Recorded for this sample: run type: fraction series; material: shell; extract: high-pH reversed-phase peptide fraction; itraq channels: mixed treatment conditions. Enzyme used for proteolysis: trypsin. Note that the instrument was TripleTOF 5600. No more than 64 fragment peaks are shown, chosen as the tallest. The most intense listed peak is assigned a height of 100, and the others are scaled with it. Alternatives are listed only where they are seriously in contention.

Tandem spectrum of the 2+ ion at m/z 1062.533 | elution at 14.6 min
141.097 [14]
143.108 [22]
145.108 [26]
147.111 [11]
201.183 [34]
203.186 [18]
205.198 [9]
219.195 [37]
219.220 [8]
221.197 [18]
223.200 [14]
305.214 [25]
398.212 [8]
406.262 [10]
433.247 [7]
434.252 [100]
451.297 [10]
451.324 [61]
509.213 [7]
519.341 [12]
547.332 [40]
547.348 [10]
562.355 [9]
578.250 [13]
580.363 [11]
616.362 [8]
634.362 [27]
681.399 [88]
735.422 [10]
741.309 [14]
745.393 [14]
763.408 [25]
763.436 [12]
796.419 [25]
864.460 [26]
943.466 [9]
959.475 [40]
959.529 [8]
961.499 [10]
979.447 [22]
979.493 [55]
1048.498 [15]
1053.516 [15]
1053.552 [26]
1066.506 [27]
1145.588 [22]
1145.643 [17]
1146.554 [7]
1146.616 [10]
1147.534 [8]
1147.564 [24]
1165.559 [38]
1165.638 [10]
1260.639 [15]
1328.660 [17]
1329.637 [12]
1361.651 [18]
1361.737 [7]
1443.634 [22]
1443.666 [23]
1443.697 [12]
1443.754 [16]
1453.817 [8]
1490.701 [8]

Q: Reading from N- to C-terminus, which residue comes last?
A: Lysine, symbol K.

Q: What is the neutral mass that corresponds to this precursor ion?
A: The value is 2123.051 Da, the product of (m/z − 1.00728) and 2.

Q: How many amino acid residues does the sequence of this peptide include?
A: Residues: 13.

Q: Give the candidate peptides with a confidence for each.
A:
- [+304.2054]-ELSETDSVYDTEK[+304.2054] 0.99

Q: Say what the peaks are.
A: 406.262 a1 | 434.252 b1 | 451.324 y1 | 519.341 a2 | 547.332 b2 | 562.355 y2-H2O | 580.363 y2 | 616.362 b3-H2O | 634.362 b3 | 681.399 y3 | 745.393 b4-H2O | 763.408 b4 | 796.419 y4 | 864.460 b5 | 959.475 y5 | 979.493 b6 | 1048.498 b7-H2O | 1053.552 parent-H2O(2+) | 1066.506 b7 | 1145.588 y7 | 1147.564 b8-H2O | 1165.559 b8 | 1260.639 y8 | 1328.660 b9 | 1361.651 y9 | 1443.666 b10 | 1490.701 y10

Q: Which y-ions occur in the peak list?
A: y1, y2, y3, y4, y5, y7, y8, y9 and y10.